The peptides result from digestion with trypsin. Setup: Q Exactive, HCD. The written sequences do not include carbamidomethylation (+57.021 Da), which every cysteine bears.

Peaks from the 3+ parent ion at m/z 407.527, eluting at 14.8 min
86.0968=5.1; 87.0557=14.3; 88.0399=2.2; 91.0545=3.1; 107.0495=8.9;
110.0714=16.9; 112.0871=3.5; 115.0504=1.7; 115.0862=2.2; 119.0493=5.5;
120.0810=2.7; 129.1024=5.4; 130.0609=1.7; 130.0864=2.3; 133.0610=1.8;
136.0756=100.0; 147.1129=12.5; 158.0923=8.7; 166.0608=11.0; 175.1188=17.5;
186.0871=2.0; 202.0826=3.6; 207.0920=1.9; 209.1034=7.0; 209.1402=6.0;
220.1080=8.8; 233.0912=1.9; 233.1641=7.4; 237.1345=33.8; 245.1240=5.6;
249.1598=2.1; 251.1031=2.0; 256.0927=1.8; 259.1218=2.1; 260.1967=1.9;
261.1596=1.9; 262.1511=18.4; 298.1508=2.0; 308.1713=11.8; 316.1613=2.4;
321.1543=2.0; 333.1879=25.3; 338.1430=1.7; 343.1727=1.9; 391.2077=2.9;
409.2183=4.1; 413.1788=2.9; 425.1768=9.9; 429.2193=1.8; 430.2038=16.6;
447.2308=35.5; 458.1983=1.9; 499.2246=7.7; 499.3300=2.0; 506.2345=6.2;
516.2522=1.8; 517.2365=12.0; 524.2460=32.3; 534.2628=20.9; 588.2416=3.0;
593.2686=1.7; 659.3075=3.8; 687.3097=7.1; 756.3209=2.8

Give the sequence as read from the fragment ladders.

The neutral mass is 1219.559 Da for the 3+ precursor at m/z 407.527.

y series from the C-terminal end, starting value H2O + H+ (19.018):
y1 175.1188: +156.1010 = R
y2 262.1511: +87.0323 = S
y3 333.1879: +71.0368 = A
y4 447.2308: +114.0429 = N
y5 534.2628: +87.0320 = S
Spacing between the final y ion and MH+: 686.30 = residues left unassigned

b series, reading in from the N-terminus, initial value a proton (1.007):
b2 237.1345: +236.1272 = a gap that may be H + V (this step gives no order)
b3 308.1713: +71.0368 = A
b4 409.2183: +101.0470 = T
b5 524.2460: +115.0277 = D
b6 687.3097: +163.0637 = Y

The steps fix [gap 236.1272]ATDYSNASR, where a mass stands for residues that they leave open.

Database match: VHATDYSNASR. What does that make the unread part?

236.1272 Da is VH, whose residues add up to 236.127.
Total: 1219.558 Da calculated, 1219.559 Da from the precursor.

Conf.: 99%
Peak annotations: 175.12 y1; 262.15 y2; 333.19 y3; 447.23 y4; 534.26 y5; 237.13 b2; 308.17 b3; 409.22 b4; 524.25 b5; 687.31 b6; 158.09 y1-17; 245.12 y2-17; 316.16 y3-17; 429.22 y4-18; 430.20 y4-17; 516.25 y5-18; 517.24 y5-17; 259.12 y5-17^2; 391.21 b4-18; 506.23 b5-18; 209.14 a2; 186.09 int. NA; 202.08 int. SN; 209.10 int. HA; 233.09 int. YS-18; 251.10 int. YS; 425.18 int. HATD; 87.06 imm. N; 88.04 imm. D; 110.07 imm. H; 112.09 imm. R-17; 136.08 imm. Y